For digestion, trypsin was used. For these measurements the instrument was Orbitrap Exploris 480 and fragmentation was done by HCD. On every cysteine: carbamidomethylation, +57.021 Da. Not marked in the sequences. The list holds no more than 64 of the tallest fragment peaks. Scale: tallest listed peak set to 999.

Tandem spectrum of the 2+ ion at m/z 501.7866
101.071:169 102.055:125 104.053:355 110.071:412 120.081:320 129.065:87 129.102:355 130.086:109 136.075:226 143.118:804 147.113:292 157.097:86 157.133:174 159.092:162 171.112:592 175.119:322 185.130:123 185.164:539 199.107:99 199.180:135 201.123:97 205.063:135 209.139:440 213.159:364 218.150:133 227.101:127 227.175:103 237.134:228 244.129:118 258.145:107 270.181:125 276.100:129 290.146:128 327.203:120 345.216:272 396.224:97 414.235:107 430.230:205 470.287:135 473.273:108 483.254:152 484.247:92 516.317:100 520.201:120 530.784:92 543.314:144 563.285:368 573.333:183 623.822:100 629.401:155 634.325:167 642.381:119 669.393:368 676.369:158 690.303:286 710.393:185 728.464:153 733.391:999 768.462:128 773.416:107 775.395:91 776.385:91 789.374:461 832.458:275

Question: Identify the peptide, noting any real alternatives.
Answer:
1. GLVGIAM(ox)PTK - 99%

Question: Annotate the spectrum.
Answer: 147.113 y1, 345.216 y3, 563.285 y5, 676.369 y6, 733.391 y7, 832.458 y8, 473.273 y9++, 171.112 b2, 270.181 b3, 327.203 b4, 129.102 y1-H2O, 130.086 y1-NH3, 669.393 y7-CH4SO, 768.462 y8-CH4SO, 143.118 a2, 104.053 immonium M

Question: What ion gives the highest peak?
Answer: The m/z 733.391 peak is y7, meaning the last 7 residues (GIAMPTK), charge 1+.

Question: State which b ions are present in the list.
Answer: b2, b3 and b4.